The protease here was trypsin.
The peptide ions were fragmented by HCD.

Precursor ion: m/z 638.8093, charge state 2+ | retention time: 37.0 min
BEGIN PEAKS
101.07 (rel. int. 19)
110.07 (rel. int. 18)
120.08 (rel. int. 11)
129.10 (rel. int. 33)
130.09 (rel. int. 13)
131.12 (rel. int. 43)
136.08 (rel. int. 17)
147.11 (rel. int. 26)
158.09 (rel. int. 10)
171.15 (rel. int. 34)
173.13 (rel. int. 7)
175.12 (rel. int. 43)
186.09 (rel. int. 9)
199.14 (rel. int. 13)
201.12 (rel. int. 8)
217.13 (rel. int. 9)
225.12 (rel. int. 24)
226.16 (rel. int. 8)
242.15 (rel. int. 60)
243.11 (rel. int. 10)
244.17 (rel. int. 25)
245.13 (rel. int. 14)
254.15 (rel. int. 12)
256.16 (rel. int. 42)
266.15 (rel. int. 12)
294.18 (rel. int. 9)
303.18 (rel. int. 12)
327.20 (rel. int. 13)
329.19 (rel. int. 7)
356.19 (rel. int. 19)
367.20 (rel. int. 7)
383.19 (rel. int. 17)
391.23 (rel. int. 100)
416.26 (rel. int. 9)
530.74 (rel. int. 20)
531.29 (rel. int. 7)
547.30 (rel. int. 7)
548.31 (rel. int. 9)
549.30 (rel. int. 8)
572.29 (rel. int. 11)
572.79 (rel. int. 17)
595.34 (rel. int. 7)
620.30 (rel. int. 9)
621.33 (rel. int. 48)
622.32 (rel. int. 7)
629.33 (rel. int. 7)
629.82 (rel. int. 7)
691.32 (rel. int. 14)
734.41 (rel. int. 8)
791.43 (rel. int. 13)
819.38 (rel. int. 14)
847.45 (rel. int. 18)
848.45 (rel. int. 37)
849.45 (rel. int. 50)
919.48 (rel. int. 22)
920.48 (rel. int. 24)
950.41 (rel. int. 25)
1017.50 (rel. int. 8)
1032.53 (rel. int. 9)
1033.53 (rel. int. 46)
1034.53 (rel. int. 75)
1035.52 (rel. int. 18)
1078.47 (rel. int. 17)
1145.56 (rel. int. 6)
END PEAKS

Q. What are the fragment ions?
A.
y1	175.12
y4	531.29
y5	691.32
y6	819.38
y7	950.41
y8	1078.47
b2	199.14
b3	327.20
y1-NH3	158.09
y8-H2O^2+	530.74
a2	171.15
Imm-Q	101.07

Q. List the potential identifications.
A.
1. VVQMQC(+57.02)NLER: confident, 99%
Probably co-isolated: IQNAGGSVMIQR/2 at m/z 637.34, with b2 242.15, y2 303.18, b3 356.19, y3 416.26, y8 847.45, y10 1032.53